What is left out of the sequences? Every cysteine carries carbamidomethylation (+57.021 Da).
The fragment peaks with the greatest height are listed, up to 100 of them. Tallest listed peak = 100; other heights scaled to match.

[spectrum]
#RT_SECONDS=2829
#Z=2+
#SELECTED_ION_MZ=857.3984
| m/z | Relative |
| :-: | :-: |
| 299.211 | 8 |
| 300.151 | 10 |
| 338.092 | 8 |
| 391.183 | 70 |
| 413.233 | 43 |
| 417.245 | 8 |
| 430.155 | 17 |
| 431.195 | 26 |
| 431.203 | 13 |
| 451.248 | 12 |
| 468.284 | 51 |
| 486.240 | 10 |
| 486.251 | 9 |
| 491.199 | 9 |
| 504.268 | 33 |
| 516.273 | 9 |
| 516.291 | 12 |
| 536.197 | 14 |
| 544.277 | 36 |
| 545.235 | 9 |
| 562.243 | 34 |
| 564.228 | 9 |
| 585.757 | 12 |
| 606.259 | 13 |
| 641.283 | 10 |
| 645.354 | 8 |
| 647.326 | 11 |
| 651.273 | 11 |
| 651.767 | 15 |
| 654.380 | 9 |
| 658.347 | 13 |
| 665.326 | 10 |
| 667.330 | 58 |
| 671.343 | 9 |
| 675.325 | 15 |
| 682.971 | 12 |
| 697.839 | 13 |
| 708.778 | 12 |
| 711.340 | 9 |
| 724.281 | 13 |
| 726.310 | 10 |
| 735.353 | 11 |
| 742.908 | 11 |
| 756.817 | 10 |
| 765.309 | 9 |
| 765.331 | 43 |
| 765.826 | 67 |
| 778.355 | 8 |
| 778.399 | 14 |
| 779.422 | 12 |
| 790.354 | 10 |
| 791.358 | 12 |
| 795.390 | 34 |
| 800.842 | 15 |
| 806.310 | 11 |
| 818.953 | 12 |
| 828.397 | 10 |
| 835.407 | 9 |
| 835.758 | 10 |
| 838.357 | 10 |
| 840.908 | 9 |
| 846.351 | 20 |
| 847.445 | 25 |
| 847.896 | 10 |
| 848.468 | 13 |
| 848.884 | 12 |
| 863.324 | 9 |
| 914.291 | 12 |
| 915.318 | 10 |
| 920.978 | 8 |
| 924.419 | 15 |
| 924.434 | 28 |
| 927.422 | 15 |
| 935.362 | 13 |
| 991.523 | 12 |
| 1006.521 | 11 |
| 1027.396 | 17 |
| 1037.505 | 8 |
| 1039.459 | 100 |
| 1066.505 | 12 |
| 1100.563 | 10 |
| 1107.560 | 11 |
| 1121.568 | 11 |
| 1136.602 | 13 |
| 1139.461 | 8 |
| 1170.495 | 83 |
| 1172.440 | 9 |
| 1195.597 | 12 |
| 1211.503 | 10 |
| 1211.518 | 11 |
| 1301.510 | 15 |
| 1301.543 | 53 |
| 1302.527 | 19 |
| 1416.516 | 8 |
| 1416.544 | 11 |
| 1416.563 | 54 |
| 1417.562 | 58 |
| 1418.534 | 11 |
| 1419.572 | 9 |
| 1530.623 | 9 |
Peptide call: IAIDMMDEQYIDEK, probability 99%
Calculated monoisotopic mass: 1712.7637 Da
Mass error: +10.8 ppm
Matched intensity: 51%
Backbone bonds with an ion: 11 of 13
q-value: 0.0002
Protein match: pyruvate, phosphate dikinase (NEF87_001511, A0ABY6HRP1)
Taxon: Candidatus Lokiarchaeum
Residues whose order the peaks leave open: D12-K14
Interpreted peaks:
  391.183 y3
  504.268 y4
  667.330 y5
  795.390 y6
  924.434 y7
  1039.459 y8
  1170.495 y9
  585.757 y9^2
  1301.543 y10
  651.273 y10^2
  1416.563 y11
  708.778 y11^2
  765.331 y12^2
  800.842 y13^2
  413.233 b4
  544.277 b5
  675.325 b6
  790.354 b7
  486.251 y4-18
  778.355 y6-17
  756.817 y12-17^2
  647.326 a6
  848.884 prec-17^2
  431.195 internal AIDM
  491.199 internal IDMM
  536.197 internal DEQY
  765.826 y12^2 isotope
  1417.562 y11 isotope

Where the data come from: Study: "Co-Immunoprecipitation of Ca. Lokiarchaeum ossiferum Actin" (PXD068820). The analysed material came from Candidatus Lokiarchaeum ossiferum. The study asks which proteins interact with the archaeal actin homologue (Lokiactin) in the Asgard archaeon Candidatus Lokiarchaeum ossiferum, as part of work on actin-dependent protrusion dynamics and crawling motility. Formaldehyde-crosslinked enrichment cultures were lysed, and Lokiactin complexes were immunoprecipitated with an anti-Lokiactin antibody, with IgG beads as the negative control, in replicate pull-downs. Experimental condition: material: formaldehyde-crosslinked cell lysate; treatment: anti-Lokiactin antibody pull-down; extract: immunoprecipitation, on-bead digest. Protease used: trypsin. Acquired on timsTOF HT.